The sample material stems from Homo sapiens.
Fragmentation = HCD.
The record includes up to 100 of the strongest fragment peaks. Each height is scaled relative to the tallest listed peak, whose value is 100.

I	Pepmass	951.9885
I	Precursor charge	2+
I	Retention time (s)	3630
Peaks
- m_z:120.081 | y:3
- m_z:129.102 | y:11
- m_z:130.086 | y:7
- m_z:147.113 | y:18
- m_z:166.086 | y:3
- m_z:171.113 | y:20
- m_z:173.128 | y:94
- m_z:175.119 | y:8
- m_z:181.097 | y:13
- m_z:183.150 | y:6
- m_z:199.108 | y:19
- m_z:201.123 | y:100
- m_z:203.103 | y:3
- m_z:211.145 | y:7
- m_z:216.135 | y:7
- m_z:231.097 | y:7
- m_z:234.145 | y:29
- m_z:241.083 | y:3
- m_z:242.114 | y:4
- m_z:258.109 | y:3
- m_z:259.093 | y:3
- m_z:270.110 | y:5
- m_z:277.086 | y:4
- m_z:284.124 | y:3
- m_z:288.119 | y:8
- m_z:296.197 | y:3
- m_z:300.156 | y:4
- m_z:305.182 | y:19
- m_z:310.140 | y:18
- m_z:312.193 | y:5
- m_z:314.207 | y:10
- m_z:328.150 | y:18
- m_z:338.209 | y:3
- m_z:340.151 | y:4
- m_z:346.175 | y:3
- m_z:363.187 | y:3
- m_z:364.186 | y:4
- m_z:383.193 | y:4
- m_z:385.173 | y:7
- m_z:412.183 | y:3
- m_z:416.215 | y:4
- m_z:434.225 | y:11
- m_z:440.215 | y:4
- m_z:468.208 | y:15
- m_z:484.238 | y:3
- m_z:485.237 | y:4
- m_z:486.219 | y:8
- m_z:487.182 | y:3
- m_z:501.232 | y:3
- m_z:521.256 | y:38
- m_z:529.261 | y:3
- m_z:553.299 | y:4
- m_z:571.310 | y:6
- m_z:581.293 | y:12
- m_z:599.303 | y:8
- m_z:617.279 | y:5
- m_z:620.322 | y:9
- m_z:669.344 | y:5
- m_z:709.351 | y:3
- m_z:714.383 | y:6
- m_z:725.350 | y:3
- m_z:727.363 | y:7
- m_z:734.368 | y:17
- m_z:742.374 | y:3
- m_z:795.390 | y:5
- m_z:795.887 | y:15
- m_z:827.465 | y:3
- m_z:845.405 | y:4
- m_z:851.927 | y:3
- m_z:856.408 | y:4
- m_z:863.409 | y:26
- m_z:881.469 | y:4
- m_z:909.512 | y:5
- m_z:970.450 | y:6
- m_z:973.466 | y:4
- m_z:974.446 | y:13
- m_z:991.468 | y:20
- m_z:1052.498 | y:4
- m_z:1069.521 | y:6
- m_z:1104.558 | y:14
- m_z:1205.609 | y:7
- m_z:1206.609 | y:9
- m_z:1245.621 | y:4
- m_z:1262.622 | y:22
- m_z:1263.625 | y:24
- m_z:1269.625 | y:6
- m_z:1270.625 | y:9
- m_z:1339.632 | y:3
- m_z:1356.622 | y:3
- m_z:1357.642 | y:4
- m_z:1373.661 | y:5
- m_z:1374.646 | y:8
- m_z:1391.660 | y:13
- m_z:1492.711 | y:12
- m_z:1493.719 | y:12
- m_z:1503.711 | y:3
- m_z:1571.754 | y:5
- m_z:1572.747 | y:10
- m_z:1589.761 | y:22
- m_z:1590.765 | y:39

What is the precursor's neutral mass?
Result 1901.962 Da; calc: (m/z − 1.00728) × 2.

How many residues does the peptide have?
It contains 18 residues.

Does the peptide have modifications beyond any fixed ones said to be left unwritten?
Nope.

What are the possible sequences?
- TVLPTEGTLQENVSEASK, probability 99%

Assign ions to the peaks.
y(1)-H2O 129.102
y(1)-NH3 130.086
y(1) 147.113
internal PT-CO 171.113
a(2) 173.128
internal PT-H2O 181.097
internal LP-CO 183.150
internal PT 199.108
b(2) 201.123
internal TE-CO 203.103
internal LP 211.145
y(2)-H2O 216.135
internal TE 231.097
y(2) 234.145
internal QE 258.109
internal TEG-H2O 270.110
internal TEG 288.119
b(3)-H2O 296.197
y(3) 305.182
internal PTE-H2O 310.140
internal LPT 312.193
b(3) 314.207
internal PTE 328.150
internal PTEG 385.173
y(4)-H2O 416.215
y(4) 434.225
internal LQEN 485.237
internal PTEGT 486.219
y(5) 521.256
internal PTEGTL 599.303
y(6) 620.322
y(7) 734.368
y(15)²⁺ 795.390
y(8)-H2O 845.405
y(16)²⁺ 851.927
y(8) 863.409
y(9)-H2O 973.466
y(9)-NH3 974.446
y(9) 991.468
y(10) 1104.558
y(11) 1205.609
y(11)+i 1206.609
y(12) 1262.622
y(12)+i 1263.625
y(13)-H2O 1373.661
y(13)-NH3 1374.646
y(13) 1391.660
y(14) 1492.711
y(14)+i 1493.719
y(15)-H2O 1571.754
y(15)-NH3 1572.747
y(15) 1589.761
y(15)+i 1590.765

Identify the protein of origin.
Reticulon-4 (RTN4, Q9NQC3), residues 257 to 274.